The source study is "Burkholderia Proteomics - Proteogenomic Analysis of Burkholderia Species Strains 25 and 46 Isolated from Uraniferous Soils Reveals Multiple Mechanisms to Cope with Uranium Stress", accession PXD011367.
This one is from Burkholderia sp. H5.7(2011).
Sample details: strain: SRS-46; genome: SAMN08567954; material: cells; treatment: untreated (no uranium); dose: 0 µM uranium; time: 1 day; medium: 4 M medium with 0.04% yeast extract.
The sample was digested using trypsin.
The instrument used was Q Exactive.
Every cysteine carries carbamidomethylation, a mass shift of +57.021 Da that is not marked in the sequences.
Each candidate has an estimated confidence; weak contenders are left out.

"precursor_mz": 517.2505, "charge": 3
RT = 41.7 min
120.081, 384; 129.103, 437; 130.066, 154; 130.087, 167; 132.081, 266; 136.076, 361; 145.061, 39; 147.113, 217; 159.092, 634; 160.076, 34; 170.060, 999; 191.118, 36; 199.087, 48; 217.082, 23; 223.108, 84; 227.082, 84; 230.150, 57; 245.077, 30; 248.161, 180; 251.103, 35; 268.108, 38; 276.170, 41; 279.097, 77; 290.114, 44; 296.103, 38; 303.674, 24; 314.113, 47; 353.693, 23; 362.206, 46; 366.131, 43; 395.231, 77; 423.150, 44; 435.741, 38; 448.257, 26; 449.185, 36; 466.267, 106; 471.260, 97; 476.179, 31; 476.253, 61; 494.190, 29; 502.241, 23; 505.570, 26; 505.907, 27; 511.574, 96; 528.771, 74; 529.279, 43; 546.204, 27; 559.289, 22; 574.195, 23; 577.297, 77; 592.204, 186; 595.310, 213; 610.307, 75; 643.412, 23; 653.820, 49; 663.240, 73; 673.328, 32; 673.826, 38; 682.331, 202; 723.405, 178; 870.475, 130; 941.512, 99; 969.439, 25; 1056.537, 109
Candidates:
1) WGSYDAFKEAFTK | 99%
Matched intensity: 65%
Backbone bonds with an ion: 12 of 12
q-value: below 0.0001
Neutral mass: 1548.730 Da
Residues the ladder does not order: none
Peak assignments: [(159.09, "immonium W"), (129.10, "y1-H2O"), (120.08, "immonium F"), (136.08, "immonium Y"), (147.11, "y1"), (595.31, "y5"), (682.33, "y12++"), (248.16, "y2"), (723.41, "y6"), (130.09, "y1-NH3"), (870.48, "y7"), (1056.54, "y9"), (466.27, "y4"), (941.51, "y8"), (471.26, "y8++"), (511.57, "p-NH3+++"), (223.11, "internal-SY-CO"), (577.30, "y5-H2O"), (279.10, "internal-YD"), (395.23, "y3"), (610.31, "y10++"), (528.77, "y9++"), (476.25, "internal-AFKE"), (230.15, "y2-H2O"), (653.82, "y11++"), (362.21, "y6++"), (423.15, "internal-GSYD"), (366.13, "internal-SYD"), (276.17, "internal-FK"), (145.06, "internal-GS"), (435.74, "y7++"), (673.83, "y12-H2O++ isotope"), (251.10, "internal-SY"), (673.33, "y12-H2O++"), (448.26, "y4-H2O"), (353.69, "y6-NH3++")]